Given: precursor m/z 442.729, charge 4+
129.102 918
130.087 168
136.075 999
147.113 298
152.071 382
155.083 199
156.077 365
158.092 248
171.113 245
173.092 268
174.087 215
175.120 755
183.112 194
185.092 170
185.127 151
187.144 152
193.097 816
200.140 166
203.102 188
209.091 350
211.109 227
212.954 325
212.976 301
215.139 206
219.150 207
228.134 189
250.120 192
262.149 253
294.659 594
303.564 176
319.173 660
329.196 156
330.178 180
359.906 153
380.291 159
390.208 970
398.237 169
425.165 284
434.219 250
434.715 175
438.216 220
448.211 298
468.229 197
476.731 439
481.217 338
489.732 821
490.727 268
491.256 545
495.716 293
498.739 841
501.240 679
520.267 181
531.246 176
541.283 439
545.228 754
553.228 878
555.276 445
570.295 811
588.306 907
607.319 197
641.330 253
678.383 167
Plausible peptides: {"KNNIHC(pam)NTIAPTAGSR": 0.99}
PTMs: propionamide on C6
Molecular formula: C72H122N26O24S
Explained intensity: 38%
Precursor neutral mass: 1766.887 Da
Order not shown by the fragments: K1-H5, C6-N7
Fragment ions:
129.102 918 unknown
130.087 168 unknown
136.075 999 unknown
147.113 298 unknown
152.071 382 unknown
155.083 199 unknown
156.077 365 unknown
158.092 248 y1-NH3
171.113 245 unknown
173.092 268 unknown
174.087 215 unknown
175.120 755 y1
183.112 194 unknown
185.092 170 unknown
185.127 151 unknown
187.144 152 unknown
193.097 816 unknown
200.140 166 unknown
203.102 188 unknown
209.091 350 unknown
211.109 227 unknown
212.954 325 unknown
212.976 301 unknown
215.139 206 unknown
219.150 207 unknown
228.134 189 unknown
250.120 192 unknown
262.149 253 y2
294.659 594 y6^2+
303.564 176 unknown
319.173 660 y3
329.196 156 a3
330.178 180 y7^2+
359.906 153 unknown
380.291 159 unknown
390.208 970 y4
398.237 169 unknown
425.165 284 unknown
434.219 250 unknown
434.715 175 unknown
438.216 220 unknown
448.211 298 b7^2+
468.229 197 unknown
476.731 439 unknown
481.217 338 unknown
489.732 821 b8-H2O^2+
490.727 268 unknown
491.256 545 y5
495.716 293 unknown
498.739 841 b8^2+
501.240 679 unknown
520.267 181 unknown
531.246 176 unknown
541.283 439 unknown
545.228 754 unknown
553.228 878 unknown
555.276 445 b9^2+
570.295 811 y6-H2O
588.306 907 y6
607.319 197 b5
641.330 253 y7-H2O
678.383 167 unknown

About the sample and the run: The material is from Bos taurus. Peptides were produced with trypsin as the protease. Instrument | Q Exactive HF.